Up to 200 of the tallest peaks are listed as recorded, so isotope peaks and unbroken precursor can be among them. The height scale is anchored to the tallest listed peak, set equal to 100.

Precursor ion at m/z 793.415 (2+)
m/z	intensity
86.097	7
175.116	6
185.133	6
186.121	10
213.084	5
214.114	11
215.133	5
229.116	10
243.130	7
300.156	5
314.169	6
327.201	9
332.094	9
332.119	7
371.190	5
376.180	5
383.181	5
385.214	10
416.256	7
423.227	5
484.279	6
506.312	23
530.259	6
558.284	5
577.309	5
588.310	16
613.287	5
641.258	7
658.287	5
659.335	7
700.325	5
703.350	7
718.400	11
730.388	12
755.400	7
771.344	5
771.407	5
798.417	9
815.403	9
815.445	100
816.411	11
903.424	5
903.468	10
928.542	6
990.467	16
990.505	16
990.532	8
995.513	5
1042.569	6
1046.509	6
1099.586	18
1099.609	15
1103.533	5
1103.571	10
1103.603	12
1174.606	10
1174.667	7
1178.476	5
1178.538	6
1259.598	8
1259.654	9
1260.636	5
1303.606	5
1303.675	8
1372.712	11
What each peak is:
- 175.116: y1 +R
- 506.312: y4 +LFA
- 718.400: y6 +PD
- 815.445: y7 +P
- 928.542: y8 +I
- 1042.569: y9 +N
- 1099.586: y10 +G
- 1259.598: y11 +C(cam)
- 1372.712: y12 +L
- 327.201: b3 +NVL
- 658.287: b6 +C(cam)GN
- 798.417: y7-NH3
- 641.258: b6-NH3
- 186.121: a2
- 423.227: int. IPPD
- 86.097: imm L/I
Sequence: NVLC(cam)GNIPPDLFAR (secure)
Backbone bonds with an ion: 9 of 13
Observed mass: 1584.815 Da
Stretches of unproven order: N1-V2, P9-D10, L11-A13

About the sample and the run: Taxonomy: Homo sapiens. Tryptic peptides from 4 µg cell lysate, injected onto 2 m monolithic silica C18 capillary column (100 µm i.d.), 8 h gradient at 500 nL/min, TripleTOF 5600. Experimental condition: material: induced pluripotent stem cells; strain: 32R1-P32. Protein cleavage by trypsin. Spectra from TripleTOF 5600.